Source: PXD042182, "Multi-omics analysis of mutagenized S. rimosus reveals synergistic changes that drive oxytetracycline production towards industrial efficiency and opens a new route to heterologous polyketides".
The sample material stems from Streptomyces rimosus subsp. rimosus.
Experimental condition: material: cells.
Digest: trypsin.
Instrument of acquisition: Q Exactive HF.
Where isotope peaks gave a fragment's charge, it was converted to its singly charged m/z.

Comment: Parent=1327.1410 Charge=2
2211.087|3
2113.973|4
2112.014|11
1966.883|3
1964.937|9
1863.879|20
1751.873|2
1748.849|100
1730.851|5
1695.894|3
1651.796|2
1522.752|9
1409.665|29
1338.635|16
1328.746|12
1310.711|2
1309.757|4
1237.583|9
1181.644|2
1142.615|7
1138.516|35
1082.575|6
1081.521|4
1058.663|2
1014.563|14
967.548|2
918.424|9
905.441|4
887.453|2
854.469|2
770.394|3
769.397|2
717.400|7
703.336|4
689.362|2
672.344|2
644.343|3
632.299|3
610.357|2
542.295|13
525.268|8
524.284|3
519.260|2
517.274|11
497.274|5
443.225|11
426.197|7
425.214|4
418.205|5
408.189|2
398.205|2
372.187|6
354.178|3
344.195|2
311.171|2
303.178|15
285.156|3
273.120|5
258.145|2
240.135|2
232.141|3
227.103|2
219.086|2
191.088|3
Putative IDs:
* AVSANVFTDPEIATVGYSQADVDAGR	99%
Modifications: none; Elemental formula: C114H177N31O42; Calculated monoisotopic mass: 2652.2667 Da; Precursor mass error: +0.3 ppm; Explained intensity: 77%; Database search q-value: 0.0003; From protein: NAD(P)H dehydrogenase (Quinone) (lpdA, A0ABY3Z1J6); Species: Streptomyces rimosus; Measured neutral mass: 2652.267 Da; Residues the ladder does not order: A1-S3, A4-N5, G16-Y17, S18-Q19, G25-R26
Marked peaks: 227.103 PE internal; 232.141 y2; 240.135 b3-H2O; 258.145 b3; 273.120 SAN internal; 285.156 ANV internal; 303.178 y3; 311.171 b4-H2O; 372.187 VSAN internal; 418.205 y4; 425.214 b5-H2O; 426.197 b5-NH3; 443.225 b5; 517.274 y5; 524.284 b6-H2O; 525.268 b6-NH3; 542.295 b6; 632.299 y6; 672.344 b7-NH3; 689.362 b7; 703.336 y7; 905.441 b9; 918.424 y9; 1138.516 y11; 1237.583 y12; 1338.635 y13; 1409.665 y14; 1522.752 y15; 1651.796 y16; 1730.851 y17-H2O; 1748.849 y17; 1863.879 y18; 1964.937 y19; 2112.014 y20